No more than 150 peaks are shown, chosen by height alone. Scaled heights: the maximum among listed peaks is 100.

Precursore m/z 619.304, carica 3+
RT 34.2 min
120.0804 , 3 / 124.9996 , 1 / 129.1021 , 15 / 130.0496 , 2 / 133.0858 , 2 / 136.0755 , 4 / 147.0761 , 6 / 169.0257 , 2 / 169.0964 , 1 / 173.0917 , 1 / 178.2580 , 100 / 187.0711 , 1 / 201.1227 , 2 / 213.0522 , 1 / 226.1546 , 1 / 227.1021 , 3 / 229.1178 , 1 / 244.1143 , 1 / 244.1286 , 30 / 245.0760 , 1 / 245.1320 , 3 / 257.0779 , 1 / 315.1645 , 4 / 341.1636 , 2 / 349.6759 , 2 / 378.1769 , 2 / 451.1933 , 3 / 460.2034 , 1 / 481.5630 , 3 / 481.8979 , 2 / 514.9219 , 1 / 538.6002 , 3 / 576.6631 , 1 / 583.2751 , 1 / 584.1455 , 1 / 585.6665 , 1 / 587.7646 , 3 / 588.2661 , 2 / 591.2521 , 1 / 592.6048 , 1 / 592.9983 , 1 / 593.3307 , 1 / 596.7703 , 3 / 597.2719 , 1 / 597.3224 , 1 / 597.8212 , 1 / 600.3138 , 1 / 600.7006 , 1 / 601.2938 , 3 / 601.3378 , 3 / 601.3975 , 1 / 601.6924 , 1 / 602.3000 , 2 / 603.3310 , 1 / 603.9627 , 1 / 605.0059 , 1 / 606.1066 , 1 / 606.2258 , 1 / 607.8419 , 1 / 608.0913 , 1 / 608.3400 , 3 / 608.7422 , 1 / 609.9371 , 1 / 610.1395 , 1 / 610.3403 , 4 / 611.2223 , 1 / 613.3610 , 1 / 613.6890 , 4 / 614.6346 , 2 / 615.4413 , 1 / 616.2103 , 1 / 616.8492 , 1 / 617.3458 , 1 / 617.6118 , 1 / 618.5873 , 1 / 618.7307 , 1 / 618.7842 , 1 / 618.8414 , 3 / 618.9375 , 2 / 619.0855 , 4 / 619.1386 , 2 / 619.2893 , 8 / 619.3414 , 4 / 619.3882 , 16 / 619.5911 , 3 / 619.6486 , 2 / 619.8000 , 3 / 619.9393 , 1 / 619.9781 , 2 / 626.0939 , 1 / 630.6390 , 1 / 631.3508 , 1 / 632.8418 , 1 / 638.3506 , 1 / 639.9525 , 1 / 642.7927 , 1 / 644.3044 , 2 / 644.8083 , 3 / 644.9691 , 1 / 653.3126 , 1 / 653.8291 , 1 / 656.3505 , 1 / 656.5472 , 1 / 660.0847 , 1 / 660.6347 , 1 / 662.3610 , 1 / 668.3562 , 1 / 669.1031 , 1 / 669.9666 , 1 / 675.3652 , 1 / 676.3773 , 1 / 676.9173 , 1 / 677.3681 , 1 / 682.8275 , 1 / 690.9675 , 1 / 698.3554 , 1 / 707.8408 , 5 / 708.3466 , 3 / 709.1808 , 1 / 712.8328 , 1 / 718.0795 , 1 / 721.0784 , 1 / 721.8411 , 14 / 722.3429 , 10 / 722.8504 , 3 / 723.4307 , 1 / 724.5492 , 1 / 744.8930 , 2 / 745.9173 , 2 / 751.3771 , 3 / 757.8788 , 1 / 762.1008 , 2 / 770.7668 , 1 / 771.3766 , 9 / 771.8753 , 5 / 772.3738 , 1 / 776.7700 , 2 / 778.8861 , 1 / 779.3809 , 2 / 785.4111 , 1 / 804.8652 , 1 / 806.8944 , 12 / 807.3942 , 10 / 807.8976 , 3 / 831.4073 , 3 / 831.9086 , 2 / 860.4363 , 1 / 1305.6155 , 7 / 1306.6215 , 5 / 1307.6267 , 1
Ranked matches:
#1 [-17.0265]-QEQGHRAEATTLHVAPQ, very likely, 90%
PTMs: cyclisation to pyroglutamate on the N-terminus | Backbone bonds with an ion: 7 of 16 | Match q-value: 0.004 | Source protein: Complement component C8 gamma chain (C8G, P07360) | Protein positions: 64-80 | Organism: Homo sapiens | Residues the ladder does not order: Q1-E8, A9-T11
Fragment matches:
* 244.13 = y2
* 721.84 = b13++
* 806.89 = b15++
* 807.39 = b15++ isotope
* 722.34 = b13++ isotope
* 771.38 = b14++
* 1305.62 = b12
* 147.08 = y1
* 771.88 = b14++ isotope
* 1306.62 = b12 isotope
* 315.16 = y3
* 807.90 = b15++ 2nd isotope
* 644.81 = b12-H2O++ isotope
* 587.76 = b11-H2O++
* 722.85 = b13++ 2nd isotope
* 245.13 = y2 isotope
* 596.77 = b11++
* 451.19 = b8-H2O++
* 227.10 = y2-NH3
* 130.05 = y1-NH3
* 588.27 = b11-H2O++ isotope
* 644.30 = b12-H2O++
* 1307.63 = b12 2nd isotope
* 460.20 = b8++
* 772.37 = b14++ 2nd isotope
* 597.27 = b11++ isotope
* 653.31 = b12++
* 712.83 = b13-H2O++

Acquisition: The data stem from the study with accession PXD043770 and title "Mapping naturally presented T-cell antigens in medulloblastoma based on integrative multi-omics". The sample was prepared from Homo sapiens. No protease step here; the peptides were measured undigested. The mass spectrometer used was Orbitrap Fusion Lumos, with HCD as the fragmentation method.